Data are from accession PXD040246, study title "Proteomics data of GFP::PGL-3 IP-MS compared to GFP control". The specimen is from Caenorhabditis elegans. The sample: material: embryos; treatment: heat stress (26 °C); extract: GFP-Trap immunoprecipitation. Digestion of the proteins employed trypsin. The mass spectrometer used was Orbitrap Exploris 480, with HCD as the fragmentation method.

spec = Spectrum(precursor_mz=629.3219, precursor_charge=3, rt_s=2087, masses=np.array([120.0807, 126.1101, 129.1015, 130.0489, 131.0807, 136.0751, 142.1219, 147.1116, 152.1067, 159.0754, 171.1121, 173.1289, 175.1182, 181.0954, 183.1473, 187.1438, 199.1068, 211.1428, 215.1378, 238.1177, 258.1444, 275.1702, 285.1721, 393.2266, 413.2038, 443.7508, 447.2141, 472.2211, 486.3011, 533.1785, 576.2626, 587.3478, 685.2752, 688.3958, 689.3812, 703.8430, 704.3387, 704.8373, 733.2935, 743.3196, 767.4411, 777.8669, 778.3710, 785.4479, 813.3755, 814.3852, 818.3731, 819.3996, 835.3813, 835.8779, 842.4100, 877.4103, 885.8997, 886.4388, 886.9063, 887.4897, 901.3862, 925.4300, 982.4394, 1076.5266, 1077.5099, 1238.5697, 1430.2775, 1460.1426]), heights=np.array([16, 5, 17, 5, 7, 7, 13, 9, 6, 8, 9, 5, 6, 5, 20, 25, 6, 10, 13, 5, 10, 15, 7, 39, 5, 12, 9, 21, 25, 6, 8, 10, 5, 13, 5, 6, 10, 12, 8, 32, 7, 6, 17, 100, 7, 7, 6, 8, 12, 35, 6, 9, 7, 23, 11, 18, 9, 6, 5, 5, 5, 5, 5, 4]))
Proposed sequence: GTPISDTNDVTPTTPITR, 90%
Mods: none; Chemical formula: C79H132N22O31; Theoretical neutral mass: 1884.9429 Da; Share of listed intensity explained: 33%; Source protein: Inosine-5'-monophosphate dehydrogenase (T22D1.3, Q9GZH3); Residues: 178-195; Measured neutral mass: 1884.944 Da; Residues the ladder does not order: G1-T2, P3-D9, P15-T17
What each peak is: 175.1182 is y1 | 486.3011 is y4 | 587.3478 is y5 | 688.3958 is y6 | 785.4479 is y7 | 393.2266 is y7(2+) | 443.7508 is y8(2+) | 159.0754 is b2 | 901.3862 is b9 | 285.1721 is y5-H2O(2+) | 767.4411 is y7-H2O | 238.1177 is b3-H2O | 982.4394 is b10-H2O | 131.0807 is a2 | 413.2038 is PISD internal